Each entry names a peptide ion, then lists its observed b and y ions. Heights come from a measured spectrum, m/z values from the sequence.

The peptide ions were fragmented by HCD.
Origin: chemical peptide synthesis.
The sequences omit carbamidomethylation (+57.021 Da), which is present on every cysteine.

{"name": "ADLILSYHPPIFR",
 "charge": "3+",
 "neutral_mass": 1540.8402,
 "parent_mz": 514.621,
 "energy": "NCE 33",
 "peaks": [
  {"mz": 175.119, "intensity": 12, "assignment": "y1"},
  {"mz": 187.071, "intensity": 10, "assignment": "b2"},
  {"mz": 266.666, "intensity": 2, "assignment": "y4^2"},
  {"mz": 300.155, "intensity": 16, "assignment": "b3"},
  {"mz": 315.192, "intensity": 9, "assignment": "y5^2"},
  {"mz": 383.722, "intensity": 17, "assignment": "y6^2"},
  {"mz": 465.253, "intensity": 1, "assignment": "y7^2"},
  {"mz": 508.769, "intensity": 10, "assignment": "y8^2"},
  {"mz": 532.324, "intensity": 9, "assignment": "y4"},
  {"mz": 565.311, "intensity": 23, "assignment": "y9^2"},
  {"mz": 613.356, "intensity": 4, "assignment": "b6"},
  {"mz": 621.853, "intensity": 9, "assignment": "y10^2"},
  {"mz": 629.377, "intensity": 100, "assignment": "y5"},
  {"mz": 678.395, "intensity": 4, "assignment": "y11^2"},
  {"mz": 766.436, "intensity": 13, "assignment": "y6"},
  {"mz": 929.499, "intensity": 7, "assignment": "y7"},
  {"mz": 1016.531, "intensity": 10, "assignment": "y8"},
  {"mz": 1129.615, "intensity": 4, "assignment": "y9"}
]}

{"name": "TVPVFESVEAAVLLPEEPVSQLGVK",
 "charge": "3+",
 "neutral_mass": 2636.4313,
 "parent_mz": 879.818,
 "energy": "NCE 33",
 "peaks": [
  {"mz": 147.113, "intensity": 3, "assignment": "y1"},
  {"mz": 201.123, "intensity": 12, "assignment": "b2"},
  {"mz": 246.181, "intensity": 1, "assignment": "y2"},
  {"mz": 298.176, "intensity": 2, "assignment": "b3"},
  {"mz": 303.203, "intensity": 4, "assignment": "y3"},
  {"mz": 397.245, "intensity": 1, "assignment": "b4"},
  {"mz": 414.253, "intensity": 2, "assignment": "y8^2"},
  {"mz": 416.287, "intensity": 5, "assignment": "y4"},
  {"mz": 544.345, "intensity": 3, "assignment": "y5"},
  {"mz": 591.822, "intensity": 22, "assignment": "y11^2"},
  {"mz": 631.377, "intensity": 12, "assignment": "y6"},
  {"mz": 648.364, "intensity": 2, "assignment": "y12^2"},
  {"mz": 673.356, "intensity": 1, "assignment": "b6"},
  {"mz": 730.446, "intensity": 2, "assignment": "y7"},
  {"mz": 760.388, "intensity": 1, "assignment": "b7"},
  {"mz": 827.499, "intensity": 41, "assignment": "y8"},
  {"mz": 939.533, "intensity": 2, "assignment": "y18^2"},
  {"mz": 956.541, "intensity": 15, "assignment": "y9"},
  {"mz": 988.499, "intensity": 1, "assignment": "b9"},
  {"mz": 1059.536, "intensity": 3, "assignment": "b10"},
  {"mz": 1085.584, "intensity": 8, "assignment": "y10"},
  {"mz": 1130.573, "intensity": 3, "assignment": "b11"},
  {"mz": 1170.639, "intensity": 2, "assignment": "y22^2"},
  {"mz": 1182.636, "intensity": 100, "assignment": "y11"},
  {"mz": 1229.641, "intensity": 1, "assignment": "b12"},
  {"mz": 1295.721, "intensity": 9, "assignment": "y12"},
  {"mz": 1408.805, "intensity": 5, "assignment": "y13"},
  {"mz": 1507.873, "intensity": 1, "assignment": "y14"},
  {"mz": 1578.910, "intensity": 1, "assignment": "y15"}
]}

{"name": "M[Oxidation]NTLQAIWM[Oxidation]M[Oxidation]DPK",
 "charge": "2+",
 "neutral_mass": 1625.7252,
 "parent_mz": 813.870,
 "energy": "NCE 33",
 "peaks": [
  {"mz": 147.113, "intensity": 32, "assignment": "y1"},
  {"mz": 244.166, "intensity": 76, "assignment": "y2"},
  {"mz": 262.086, "intensity": 100, "assignment": "b2"},
  {"mz": 359.193, "intensity": 4, "assignment": "y3"},
  {"mz": 363.133, "intensity": 67, "assignment": "b3"},
  {"mz": 476.217, "intensity": 13, "assignment": "b4"},
  {"mz": 506.228, "intensity": 13, "assignment": "y4"},
  {"mz": 604.276, "intensity": 6, "assignment": "b5"},
  {"mz": 653.263, "intensity": 17, "assignment": "y5"},
  {"mz": 675.313, "intensity": 12, "assignment": "b6"},
  {"mz": 839.343, "intensity": 51, "assignment": "y6"},
  {"mz": 952.427, "intensity": 22, "assignment": "y7"},
  {"mz": 1023.464, "intensity": 31, "assignment": "y8"},
  {"mz": 1151.522, "intensity": 26, "assignment": "y9"},
  {"mz": 1264.606, "intensity": 14, "assignment": "y10"},
  {"mz": 1365.654, "intensity": 8, "assignment": "y11"}
]}